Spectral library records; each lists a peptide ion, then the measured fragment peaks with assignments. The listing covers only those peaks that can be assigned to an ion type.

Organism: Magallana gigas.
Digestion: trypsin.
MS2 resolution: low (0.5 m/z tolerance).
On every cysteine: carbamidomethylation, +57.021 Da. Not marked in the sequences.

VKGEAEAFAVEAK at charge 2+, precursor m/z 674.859
1. 517.26 : 15 = y5
2. 614.33 : 16 = b6
3. 735.41 : 19 = y7
4. 864.42 : 19 = y8
5. 935.43 : 27 = y9
6. 936.45 : 16 = y9 isotope
7. 1002.50 : 15 = b10
8. 1104.48 : 22 = y11-NH3
9. 1121.52 : 100 = y11
10. 1122.47 : 59 = y11 isotope
11. 1131.53 : 25 = b11
12. 1132.57 : 16 = b11 isotope
Confidence: very high, 99%

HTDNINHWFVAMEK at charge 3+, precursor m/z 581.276
1. 416.86 : 68 = b7++
2. 468.12 : 42 = b4
3. 478.37 : 21 = y4
4. 524.38 : 41 = y8++
5. 575.36 : 89 = parent-H2O+++
6. 668.58 : 36 = b11++
7. 677.36 : 33 = b6-H2O
8. 724.41 : 100 = y6
9. 725.47 : 43 = y6 isotope
10. 752.49 : 52 = y12++
11. 798.59 : 36 = b13++
12. 803.12 : 78 = y13++
13. 910.48 : 61 = y7
14. 911.45 : 31 = y7 isotope
Confidence: very high, 99%